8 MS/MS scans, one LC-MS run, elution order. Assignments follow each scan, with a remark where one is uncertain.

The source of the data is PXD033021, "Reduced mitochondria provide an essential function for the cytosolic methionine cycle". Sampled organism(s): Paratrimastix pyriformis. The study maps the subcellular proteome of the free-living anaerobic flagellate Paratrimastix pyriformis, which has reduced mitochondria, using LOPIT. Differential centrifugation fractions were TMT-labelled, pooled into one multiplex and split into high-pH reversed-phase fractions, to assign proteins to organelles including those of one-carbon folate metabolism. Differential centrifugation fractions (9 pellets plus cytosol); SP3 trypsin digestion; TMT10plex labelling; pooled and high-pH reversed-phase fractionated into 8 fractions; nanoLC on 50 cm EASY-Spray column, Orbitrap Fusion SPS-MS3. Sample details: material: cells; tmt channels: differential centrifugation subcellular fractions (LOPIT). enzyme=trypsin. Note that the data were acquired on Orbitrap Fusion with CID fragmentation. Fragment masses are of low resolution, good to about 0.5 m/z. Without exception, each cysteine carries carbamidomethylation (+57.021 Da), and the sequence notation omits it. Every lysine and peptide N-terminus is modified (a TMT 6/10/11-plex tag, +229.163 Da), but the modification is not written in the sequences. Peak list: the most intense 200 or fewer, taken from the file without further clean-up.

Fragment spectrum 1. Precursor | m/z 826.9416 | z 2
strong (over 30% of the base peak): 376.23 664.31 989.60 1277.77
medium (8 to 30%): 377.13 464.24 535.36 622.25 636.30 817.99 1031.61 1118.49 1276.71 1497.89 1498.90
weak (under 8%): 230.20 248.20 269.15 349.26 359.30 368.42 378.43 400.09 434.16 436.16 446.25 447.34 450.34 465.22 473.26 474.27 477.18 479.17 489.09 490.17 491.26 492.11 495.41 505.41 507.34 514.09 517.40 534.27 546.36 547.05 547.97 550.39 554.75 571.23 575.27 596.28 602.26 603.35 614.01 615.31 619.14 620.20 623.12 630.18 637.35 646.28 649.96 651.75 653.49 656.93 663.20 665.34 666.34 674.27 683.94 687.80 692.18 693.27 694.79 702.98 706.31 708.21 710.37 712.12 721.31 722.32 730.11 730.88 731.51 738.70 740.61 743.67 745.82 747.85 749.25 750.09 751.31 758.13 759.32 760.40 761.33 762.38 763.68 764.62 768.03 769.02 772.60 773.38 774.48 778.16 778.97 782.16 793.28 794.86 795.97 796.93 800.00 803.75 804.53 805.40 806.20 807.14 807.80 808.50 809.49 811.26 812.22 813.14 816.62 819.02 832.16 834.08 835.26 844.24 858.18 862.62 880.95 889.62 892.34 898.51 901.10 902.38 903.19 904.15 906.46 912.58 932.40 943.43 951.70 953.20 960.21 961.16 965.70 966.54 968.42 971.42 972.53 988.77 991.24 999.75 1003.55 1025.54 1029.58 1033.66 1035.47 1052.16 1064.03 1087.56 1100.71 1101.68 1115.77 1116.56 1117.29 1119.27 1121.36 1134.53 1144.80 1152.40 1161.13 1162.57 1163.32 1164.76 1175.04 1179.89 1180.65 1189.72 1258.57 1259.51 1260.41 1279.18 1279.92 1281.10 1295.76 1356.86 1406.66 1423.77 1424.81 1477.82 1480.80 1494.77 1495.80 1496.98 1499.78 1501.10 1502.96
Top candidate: FSAEPGNVMN(+0.98)K [99%]
Formula: C67[13C]8H119N15[15N]2O22S | Calculated monoisotopic mass: 1651.8645 Da
Annotated peaks:
- a1, 349.26
- y1, 376.23
- a2, 436.16
- b2, 464.24
- b2 13C, 465.22
- y2, 491.26
- y2 13C, 492.11
- a3, 507.34
- b3-H2O, 517.40
- b3, 535.36
- y3, 622.25
- y3 13C, 623.12
- a4, 636.30
- b4, 664.31
- b4 13C, 665.34
- y4, 721.31
- y4 13C, 722.32
- b5, 761.33
- b5 13C, 762.38
- prec-H2O++, 817.99
- y6, 892.34
- b7, 932.40
- y7, 989.60
- b8, 1031.61
- y8, 1118.49
- b9, 1162.57
- y9, 1189.72
- y10, 1276.71
- b10, 1277.77

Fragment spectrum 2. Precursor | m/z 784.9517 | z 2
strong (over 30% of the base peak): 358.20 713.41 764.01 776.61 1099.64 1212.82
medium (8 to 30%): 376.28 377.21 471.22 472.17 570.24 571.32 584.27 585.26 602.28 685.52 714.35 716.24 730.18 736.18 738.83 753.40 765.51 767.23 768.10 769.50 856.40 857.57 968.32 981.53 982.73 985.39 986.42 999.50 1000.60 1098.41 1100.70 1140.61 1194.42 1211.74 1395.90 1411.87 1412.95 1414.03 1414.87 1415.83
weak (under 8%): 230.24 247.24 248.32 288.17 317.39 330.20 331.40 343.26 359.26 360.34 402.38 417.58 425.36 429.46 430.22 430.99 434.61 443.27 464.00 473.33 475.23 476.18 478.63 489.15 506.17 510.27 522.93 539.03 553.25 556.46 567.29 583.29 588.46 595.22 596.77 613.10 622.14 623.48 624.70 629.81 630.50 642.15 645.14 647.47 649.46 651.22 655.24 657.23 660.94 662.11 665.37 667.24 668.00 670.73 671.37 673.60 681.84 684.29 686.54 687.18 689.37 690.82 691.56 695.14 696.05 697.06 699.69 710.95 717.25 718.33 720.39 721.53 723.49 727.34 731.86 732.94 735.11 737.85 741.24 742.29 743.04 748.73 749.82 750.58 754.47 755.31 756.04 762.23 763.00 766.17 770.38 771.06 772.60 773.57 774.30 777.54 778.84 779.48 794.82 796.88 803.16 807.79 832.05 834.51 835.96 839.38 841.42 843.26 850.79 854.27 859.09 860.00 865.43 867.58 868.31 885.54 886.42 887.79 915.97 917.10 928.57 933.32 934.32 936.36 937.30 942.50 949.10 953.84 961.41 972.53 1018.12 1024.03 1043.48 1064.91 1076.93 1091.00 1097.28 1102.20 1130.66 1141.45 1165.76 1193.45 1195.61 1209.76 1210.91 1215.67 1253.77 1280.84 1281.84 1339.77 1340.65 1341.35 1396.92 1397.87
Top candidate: QLLEATNPIANR [99%]
Formula: C65[13C]4H118N19[15N]O21 | Calculated monoisotopic mass: 1567.8885 Da
Annotated peaks:
- b1, 358.20
- b1 13C, 359.26
- a2, 443.27
- b2, 471.22
- b2 13C, 472.17
- y5-NH3, 553.25
- b3-NH3, 567.29
- y5, 570.24
- b3, 584.27
- b3 13C, 585.26
- y6, 684.29
- b4, 713.41
- y8-NH3, 839.38
- y8, 856.40
- b6, 885.54
- b7-H2O, 981.53
- y9, 985.39
- b7, 999.50
- y10, 1098.41
- y11, 1211.74

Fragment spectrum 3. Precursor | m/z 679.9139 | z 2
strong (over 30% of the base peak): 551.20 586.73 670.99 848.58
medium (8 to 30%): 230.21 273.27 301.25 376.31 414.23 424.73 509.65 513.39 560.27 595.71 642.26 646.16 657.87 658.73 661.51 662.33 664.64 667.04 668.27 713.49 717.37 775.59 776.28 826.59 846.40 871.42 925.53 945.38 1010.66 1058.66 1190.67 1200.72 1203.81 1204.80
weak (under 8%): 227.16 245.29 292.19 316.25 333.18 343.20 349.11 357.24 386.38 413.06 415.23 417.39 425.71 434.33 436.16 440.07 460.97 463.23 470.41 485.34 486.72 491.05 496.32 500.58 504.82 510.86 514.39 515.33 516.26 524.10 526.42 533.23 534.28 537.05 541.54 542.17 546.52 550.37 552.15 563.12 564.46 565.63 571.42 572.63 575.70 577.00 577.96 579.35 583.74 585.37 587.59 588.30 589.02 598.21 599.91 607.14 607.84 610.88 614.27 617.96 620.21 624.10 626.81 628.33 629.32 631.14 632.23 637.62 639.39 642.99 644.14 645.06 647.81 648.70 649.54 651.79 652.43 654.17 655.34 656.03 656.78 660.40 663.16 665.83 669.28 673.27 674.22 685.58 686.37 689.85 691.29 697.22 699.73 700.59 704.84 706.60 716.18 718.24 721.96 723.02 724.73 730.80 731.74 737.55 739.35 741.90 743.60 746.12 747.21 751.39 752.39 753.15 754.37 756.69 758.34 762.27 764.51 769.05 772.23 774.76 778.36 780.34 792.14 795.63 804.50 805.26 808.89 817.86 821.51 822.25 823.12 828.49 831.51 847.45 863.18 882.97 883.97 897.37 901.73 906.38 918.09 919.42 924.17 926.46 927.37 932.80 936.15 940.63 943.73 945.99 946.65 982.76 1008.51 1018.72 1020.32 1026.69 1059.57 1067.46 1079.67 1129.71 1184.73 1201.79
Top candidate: AIVEAIVTASR [99%]
Formula: C57[13C]4H108N15[15N]O18 | Calculated monoisotopic mass: 1357.8132 Da
Annotated peaks:
- a1, 273.27
- b1, 301.25
- y3, 333.18
- b2, 414.23
- b2 13C, 415.23
- a3, 485.34
- b3, 513.39
- b3 13C, 514.39
- y5, 533.23
- b4, 642.26
- y6, 646.16
- prec-H2O++, 670.99
- b5, 713.49
- y7, 717.37
- y7 13C, 718.24
- b6, 826.59
- y8, 846.40
- y8 13C, 847.45
- b7, 925.53
- b7 13C, 926.46
- y9, 945.38
- y10, 1058.66
- y10 13C, 1059.57
- b10, 1184.73

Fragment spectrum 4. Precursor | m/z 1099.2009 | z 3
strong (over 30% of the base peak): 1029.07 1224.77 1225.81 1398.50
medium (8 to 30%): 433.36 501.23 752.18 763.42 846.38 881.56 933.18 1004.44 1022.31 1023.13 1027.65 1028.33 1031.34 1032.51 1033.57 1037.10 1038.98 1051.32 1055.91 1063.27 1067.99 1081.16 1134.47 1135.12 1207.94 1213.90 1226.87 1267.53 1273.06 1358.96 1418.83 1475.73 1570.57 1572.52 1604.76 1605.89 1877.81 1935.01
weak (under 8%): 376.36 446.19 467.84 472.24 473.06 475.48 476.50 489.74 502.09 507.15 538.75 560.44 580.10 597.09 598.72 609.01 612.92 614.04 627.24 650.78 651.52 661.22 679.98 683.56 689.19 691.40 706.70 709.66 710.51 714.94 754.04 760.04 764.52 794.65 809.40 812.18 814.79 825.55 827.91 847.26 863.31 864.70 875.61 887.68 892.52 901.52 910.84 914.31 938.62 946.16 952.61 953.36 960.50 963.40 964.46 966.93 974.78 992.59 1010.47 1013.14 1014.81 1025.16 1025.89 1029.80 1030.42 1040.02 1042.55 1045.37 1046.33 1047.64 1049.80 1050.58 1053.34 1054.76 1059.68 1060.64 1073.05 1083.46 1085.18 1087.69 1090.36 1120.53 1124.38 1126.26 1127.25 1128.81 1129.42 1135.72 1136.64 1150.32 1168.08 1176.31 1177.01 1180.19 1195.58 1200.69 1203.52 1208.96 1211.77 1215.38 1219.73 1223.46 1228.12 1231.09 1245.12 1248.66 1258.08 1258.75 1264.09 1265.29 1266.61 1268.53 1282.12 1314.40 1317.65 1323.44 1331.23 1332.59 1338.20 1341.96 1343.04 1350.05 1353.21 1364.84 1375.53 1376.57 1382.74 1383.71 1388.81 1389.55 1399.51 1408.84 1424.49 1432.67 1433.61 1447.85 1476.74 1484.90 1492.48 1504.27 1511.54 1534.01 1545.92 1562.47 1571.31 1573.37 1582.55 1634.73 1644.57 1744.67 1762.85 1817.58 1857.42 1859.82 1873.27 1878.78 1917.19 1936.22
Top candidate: VGDFN(+0.98)EASYYVEGTDGHPVFETAFGK [95%]
Formula: C145[13C]8H217N31[15N]2O48 | Calculated monoisotopic mass: 3294.5763 Da
Annotated peaks:
- y1, 376.36
- y2, 433.36
- b3, 501.23
- b3 13C, 502.09
- y4, 651.52
- b5, 763.42
- b5 13C, 764.52
- y14++, 846.38
- y6, 881.56
- b6, 892.52
- b7, 963.40
- b7 13C, 964.46
- b17-H2O++, 1027.65
- y7 or b17-NH3++, 1028.33
- b19++, 1134.47
- b20++, 1207.94
- y9, 1224.77
- y9 13C, 1225.81
- y21++, 1267.53
- b21++, 1273.06
- b23++, 1358.96
- b10, 1376.57
- y23++, 1398.50
- y11, 1418.83
- b11, 1475.73
- b11 13C, 1476.74
- b12, 1604.76
- b12 13C, 1605.89
- b14, 1762.85
- b15, 1877.81
- b15 13C, 1878.78
- b16, 1935.01

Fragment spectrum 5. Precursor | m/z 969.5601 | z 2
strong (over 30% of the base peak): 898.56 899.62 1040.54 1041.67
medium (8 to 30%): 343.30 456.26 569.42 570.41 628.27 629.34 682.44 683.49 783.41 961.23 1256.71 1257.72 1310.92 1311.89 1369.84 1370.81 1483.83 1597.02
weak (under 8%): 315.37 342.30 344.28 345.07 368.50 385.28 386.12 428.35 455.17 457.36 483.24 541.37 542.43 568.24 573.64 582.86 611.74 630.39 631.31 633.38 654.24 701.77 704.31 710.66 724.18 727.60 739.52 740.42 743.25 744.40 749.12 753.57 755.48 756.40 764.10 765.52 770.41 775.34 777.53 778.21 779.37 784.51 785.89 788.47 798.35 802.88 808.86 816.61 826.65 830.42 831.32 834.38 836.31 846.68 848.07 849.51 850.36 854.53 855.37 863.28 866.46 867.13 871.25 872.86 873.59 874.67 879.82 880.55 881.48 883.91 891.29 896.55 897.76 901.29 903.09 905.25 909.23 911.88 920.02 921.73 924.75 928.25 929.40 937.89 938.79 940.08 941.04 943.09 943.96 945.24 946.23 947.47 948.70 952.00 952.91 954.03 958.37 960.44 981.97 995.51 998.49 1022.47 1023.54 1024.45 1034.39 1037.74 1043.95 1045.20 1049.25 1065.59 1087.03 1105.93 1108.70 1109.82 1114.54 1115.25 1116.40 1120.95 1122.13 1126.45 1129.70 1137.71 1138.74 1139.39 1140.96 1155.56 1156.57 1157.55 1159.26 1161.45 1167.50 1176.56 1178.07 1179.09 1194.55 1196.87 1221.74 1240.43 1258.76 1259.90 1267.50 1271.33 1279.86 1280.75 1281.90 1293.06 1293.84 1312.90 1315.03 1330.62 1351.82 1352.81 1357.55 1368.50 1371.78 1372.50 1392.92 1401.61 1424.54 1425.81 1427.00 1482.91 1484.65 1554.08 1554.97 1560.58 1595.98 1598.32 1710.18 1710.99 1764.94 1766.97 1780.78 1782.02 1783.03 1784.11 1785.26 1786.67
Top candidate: LLILTDPLSDNQ(+0.98)PIR [80%] or LLILTDPLSDN(+0.98)QPIR [15%]
The site of the modification is ambiguous.
Annotated peaks, taking the likeliest candidate:
- a1, 315.37
- b1, 343.30
- y3, 385.28
- y3 13C, 386.12
- b2, 456.26
- b2 13C, 457.36
- a3, 541.37
- b3, 569.42
- b3 13C, 570.41
- y5, 628.27
- y5 13C, 629.34
- b4, 682.44
- b4 13C, 683.49
- y6, 743.25
- y6 13C, 744.40
- b5, 783.41
- b5 13C, 784.51
- y7, 830.42
- y7 13C, 831.32
- b6-H2O, 880.55
- b6, 898.56
- y9-H2O, 1022.47
- y9-NH3, 1023.54
- y9-NH3 13C, 1024.45
- y9, 1040.54
- y10-H2O, 1137.71
- y10-H2O 13C, 1138.74
- y10, 1155.56
- y11, 1256.71
- b10, 1310.92
- y12, 1369.84
- y13, 1482.91
- b12, 1554.08
- y14, 1595.98

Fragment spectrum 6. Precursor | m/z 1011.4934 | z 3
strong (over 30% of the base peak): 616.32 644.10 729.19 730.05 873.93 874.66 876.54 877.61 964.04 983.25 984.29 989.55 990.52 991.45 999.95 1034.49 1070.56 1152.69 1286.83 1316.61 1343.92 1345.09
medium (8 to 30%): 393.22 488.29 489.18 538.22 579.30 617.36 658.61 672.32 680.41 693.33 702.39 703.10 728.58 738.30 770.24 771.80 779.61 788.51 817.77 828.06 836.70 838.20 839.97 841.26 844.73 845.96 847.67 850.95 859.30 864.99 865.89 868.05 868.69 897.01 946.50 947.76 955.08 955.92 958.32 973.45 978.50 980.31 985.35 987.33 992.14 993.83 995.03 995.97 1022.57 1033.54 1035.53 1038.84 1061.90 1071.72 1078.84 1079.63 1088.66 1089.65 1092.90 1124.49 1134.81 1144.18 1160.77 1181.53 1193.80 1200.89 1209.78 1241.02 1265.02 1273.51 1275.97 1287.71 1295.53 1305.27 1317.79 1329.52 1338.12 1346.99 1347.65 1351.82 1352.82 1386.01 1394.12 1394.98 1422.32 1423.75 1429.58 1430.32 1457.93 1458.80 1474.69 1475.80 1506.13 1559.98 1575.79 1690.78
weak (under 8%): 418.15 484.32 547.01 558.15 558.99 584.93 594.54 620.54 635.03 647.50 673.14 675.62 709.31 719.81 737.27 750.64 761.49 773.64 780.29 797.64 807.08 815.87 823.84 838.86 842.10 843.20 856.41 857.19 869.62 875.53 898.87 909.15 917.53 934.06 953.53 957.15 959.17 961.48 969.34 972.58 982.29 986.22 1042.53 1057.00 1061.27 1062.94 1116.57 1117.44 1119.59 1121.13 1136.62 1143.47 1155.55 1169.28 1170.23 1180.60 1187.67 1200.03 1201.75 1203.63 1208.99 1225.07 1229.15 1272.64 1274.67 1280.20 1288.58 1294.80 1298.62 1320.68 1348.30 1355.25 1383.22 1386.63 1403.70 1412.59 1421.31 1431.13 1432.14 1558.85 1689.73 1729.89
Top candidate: YPW(+3.99)CEM(+15.99)AESATNGPTVLFLQELAR [75%]
Annotated peaks:
- b1, 393.22
- y4, 488.29
- y5, 616.32
- y5 13C, 617.36
- y11++, 644.10
- b3, 680.41
- y6 or y13++, 729.19
- y16++, 859.30
- b13++, 873.93
- y7, 876.54
- y7 13C, 877.61
- b15-H2O++, 964.04
- b5, 969.34
- y8, 989.55
- y8 13C, 990.52
- b16++, 1022.57
- y9, 1088.66
- y9 13C, 1089.65
- b6, 1116.57
- b6 13C, 1117.44
- b18++, 1152.69
- b7, 1187.67
- y11, 1286.83
- y11 13C, 1287.71
- b8-H2O, 1298.62
- b8, 1316.61
- b8 13C, 1317.79
- y23++, 1320.68
- y12, 1343.92
- b22++, 1394.12
- b9, 1403.70
- y13, 1457.93
- y13 13C, 1458.80
- b10, 1474.69
- b10 13C, 1475.80
- y14, 1558.85
- b11, 1575.79
- b12, 1689.73

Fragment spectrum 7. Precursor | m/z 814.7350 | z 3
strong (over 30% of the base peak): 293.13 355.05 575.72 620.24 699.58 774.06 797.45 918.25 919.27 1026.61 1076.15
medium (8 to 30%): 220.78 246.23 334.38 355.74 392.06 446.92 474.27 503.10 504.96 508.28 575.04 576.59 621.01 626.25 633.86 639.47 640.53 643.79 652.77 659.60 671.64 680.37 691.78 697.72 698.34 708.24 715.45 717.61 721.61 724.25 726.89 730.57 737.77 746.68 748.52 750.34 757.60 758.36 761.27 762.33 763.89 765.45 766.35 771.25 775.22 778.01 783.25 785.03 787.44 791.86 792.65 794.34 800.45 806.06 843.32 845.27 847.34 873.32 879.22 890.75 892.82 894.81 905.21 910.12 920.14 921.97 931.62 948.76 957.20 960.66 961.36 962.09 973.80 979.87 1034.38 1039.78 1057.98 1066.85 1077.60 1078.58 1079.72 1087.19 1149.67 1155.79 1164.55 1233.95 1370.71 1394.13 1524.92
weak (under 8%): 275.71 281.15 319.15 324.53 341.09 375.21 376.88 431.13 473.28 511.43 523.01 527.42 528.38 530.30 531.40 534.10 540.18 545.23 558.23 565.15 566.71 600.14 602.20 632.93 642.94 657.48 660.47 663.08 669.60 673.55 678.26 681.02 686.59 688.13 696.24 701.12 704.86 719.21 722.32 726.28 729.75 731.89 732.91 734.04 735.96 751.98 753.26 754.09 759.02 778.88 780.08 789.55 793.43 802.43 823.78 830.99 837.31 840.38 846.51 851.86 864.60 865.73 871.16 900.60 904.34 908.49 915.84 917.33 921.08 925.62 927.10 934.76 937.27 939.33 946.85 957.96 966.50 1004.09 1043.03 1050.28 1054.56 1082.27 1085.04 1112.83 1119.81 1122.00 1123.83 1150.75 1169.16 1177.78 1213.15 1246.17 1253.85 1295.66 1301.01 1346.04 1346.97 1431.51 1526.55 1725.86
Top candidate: GFSVPFTLAEDMPASSALVCN [90%]
Formula: C105[13C]4H169N24[15N]O34S2 | Calculated monoisotopic mass: 2441.1810 Da
Annotated peaks:
- y2, 293.13
- y3, 392.06
- b4, 620.24
- b11++, 697.72
- y7, 750.34
- b6, 864.60
- b15++, 890.75
- y9, 918.25
- b17-H2O++, 960.66
- b9, 1149.67
- b9 13C, 1150.75
- b20++, 1155.79
- y11, 1164.55
- b12, 1524.92
- y16, 1725.86

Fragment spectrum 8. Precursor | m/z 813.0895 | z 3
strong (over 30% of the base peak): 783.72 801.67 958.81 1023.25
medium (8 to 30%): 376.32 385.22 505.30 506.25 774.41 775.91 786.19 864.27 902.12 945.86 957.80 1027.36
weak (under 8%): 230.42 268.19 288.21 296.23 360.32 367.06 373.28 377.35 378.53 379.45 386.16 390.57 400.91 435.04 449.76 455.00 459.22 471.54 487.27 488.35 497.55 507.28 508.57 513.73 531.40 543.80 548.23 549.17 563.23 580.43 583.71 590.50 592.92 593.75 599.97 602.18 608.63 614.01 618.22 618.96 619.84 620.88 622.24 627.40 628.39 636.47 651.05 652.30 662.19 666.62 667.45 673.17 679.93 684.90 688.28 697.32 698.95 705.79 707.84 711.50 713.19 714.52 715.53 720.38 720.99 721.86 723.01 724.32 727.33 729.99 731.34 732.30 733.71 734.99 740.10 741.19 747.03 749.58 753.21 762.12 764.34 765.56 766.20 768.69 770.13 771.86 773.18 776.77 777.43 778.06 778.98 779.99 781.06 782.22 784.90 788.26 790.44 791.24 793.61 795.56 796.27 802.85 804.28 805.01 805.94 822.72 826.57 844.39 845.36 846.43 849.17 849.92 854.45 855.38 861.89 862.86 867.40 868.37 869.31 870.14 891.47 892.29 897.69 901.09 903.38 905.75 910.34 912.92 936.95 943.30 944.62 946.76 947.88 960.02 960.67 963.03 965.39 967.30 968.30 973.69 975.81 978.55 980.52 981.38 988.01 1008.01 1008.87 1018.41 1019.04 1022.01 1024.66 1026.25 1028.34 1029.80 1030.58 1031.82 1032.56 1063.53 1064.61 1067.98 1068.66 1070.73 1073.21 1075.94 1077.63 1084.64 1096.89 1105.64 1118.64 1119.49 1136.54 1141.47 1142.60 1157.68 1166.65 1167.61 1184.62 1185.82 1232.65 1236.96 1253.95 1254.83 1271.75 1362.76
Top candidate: ASPDLLAEGTSWLGVYYPPTA [90%]
Formula: C111[13C]4H170N23[15N]O34 | Calculated monoisotopic mass: 2436.2416 Da
Annotated peaks:
- y4, 385.22
- y4 13C, 386.16
- y5, 548.23
- y5 13C, 549.17
- y6, 711.50
- b12-H2O++, 720.38
- b13++, 786.19
- b6, 826.57
- b15++, 864.27
- y8, 867.40
- b7, 897.69
- b16++, 945.86
- b17++, 1027.36
- b10, 1184.62
- b10 13C, 1185.82